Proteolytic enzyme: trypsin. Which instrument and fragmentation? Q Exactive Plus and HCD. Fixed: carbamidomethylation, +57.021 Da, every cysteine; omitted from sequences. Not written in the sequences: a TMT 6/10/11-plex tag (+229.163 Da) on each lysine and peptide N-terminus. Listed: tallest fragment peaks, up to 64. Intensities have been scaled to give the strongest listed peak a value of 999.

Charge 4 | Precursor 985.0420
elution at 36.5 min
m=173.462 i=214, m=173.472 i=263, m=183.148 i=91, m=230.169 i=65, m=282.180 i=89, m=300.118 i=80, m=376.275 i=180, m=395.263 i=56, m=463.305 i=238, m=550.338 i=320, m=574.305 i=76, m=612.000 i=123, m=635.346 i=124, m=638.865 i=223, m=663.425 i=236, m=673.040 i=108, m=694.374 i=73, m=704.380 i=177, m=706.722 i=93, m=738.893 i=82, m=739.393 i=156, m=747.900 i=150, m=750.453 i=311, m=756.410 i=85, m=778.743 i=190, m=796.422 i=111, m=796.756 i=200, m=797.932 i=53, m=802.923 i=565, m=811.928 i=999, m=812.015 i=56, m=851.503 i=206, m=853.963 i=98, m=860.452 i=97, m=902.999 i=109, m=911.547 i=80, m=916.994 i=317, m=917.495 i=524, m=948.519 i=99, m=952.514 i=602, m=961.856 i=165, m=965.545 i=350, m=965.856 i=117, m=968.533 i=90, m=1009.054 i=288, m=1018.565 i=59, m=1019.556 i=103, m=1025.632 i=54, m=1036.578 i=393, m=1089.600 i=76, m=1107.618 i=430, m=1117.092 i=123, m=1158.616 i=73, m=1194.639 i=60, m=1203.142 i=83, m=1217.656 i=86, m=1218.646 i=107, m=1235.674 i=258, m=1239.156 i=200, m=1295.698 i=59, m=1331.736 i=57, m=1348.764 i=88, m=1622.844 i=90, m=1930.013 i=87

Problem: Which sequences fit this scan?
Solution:
1. AAAAAVQVLHDMSQPIALTDTAALLQAANTSLSSK (99%)

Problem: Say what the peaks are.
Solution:
230.169,tag ion
282.180,int. PIA
376.275,y(1)
395.263,int. PIAL
463.305,y(2)
550.338,y(3)
638.865,b(11)++
663.425,y(4)
704.380,b(12)++
738.893,b(13)-H2O++
747.900,b(13)++
750.453,y(5)
802.923,b(14)-H2O++
811.928,b(14)++
851.503,y(6)
860.452,b(15)++
911.547,b(8)
916.994,b(16)++
917.495,b(16)++ M+1
948.519,y(7)-NH3
952.514,b(17)++
965.545,y(7)
1009.054,b(18)++
1018.565,y(8)-H2O
1019.556,y(8)-NH3
1036.578,y(8)
1089.600,y(9)-H2O
1107.618,y(9)
1117.092,b(20)++
1158.616,b(21)-H2O++
1203.142,b(22)++
1217.656,y(10)-H2O
1218.646,y(10)-NH3
1235.674,y(10)
1331.736,y(11)-NH3
1348.764,y(11)
1622.844,b(14)

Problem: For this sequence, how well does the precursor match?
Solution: Calc. m/z 985.0422, error -0.2 ppm.

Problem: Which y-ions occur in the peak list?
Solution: y1, y2, y3, y4, y5, y6, y7, y8, y9, y10 and y11.

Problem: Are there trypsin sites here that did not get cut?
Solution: Count: 0.